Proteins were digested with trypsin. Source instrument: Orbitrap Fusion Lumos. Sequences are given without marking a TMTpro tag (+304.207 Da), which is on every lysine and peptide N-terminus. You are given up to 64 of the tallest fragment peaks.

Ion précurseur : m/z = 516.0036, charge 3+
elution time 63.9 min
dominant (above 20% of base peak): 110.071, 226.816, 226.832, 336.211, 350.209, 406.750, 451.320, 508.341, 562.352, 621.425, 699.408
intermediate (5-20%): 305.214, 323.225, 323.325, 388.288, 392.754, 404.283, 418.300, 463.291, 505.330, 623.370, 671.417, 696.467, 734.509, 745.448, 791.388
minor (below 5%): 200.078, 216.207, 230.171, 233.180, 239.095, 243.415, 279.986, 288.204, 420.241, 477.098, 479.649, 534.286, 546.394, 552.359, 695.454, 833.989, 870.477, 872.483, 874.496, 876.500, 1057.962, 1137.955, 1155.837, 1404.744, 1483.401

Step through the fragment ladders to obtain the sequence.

Neutral mass 1544.989 Da (precursor m/z 516.0036, 3+).

Beginning at water plus a proton (19.018), read the y ions from the C-terminus:
y1 451.320: +432.302 = K(+304.21)
y2 508.341: +57.021 = G
y3 621.425: +113.084 = L/I
y4 734.509: +113.084 = L/I
Last y ion to whole peptide (MH+): 811.49 = unidentified residues

From the N-terminus, the b series, with one proton (1.007) as its origin:
b1 404.283: +403.276 = V with the terminal +304.21
b2 505.330: +101.047 = T
b3 562.352: +57.022 = G
b4 699.408: +137.056 = H

Between the cleavages of b 699.408 and y 734.509, by the precursor mass: 113.09 = L/I

The matching peptide is VTGHLLIGK; 1544.990 Da is its calculated mass. The ladders do not distinguish L from I.

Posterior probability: 0.99
Matched peaks:
451.320 y(1) +K
508.341 y(2) +G
621.425 y(3) +I
734.509 y(4) +L
404.283 b(1) +V
505.330 b(2) +T
562.352 b(3) +G
699.408 b(4) +H
350.209 b(4)++
406.750 b(5)++ +L
463.291 b(6)++ +L
671.417 a(4)
110.071 imm. H
305.214 intact tag